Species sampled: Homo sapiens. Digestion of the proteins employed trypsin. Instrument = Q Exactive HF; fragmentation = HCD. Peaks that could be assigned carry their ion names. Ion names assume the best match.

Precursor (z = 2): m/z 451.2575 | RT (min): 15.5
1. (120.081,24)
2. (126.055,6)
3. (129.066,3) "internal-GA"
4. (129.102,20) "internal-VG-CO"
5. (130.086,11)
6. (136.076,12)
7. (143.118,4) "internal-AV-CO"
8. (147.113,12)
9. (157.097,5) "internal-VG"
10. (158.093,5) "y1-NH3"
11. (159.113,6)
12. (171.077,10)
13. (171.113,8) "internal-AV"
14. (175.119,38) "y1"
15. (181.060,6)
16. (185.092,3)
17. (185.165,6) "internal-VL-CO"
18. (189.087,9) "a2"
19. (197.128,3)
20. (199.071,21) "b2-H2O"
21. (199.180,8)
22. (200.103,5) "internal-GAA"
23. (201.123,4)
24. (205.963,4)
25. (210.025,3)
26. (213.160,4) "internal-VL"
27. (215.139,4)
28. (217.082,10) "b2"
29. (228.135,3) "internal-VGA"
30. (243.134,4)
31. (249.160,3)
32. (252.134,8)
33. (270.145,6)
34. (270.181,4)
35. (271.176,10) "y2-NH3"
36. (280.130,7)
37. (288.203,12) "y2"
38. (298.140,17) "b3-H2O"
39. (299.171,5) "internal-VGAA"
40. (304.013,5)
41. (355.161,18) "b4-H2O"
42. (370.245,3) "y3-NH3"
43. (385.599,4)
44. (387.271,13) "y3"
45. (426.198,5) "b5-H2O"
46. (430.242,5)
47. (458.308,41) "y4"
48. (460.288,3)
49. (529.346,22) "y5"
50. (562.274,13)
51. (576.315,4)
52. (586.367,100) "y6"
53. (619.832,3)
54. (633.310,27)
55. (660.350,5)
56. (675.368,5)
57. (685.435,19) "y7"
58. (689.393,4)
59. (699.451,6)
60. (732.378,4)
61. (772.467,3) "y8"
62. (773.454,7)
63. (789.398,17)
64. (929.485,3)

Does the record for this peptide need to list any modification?
The answer is no.

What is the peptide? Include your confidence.
ESVGAAVLR
Reliability: almost certain, 99%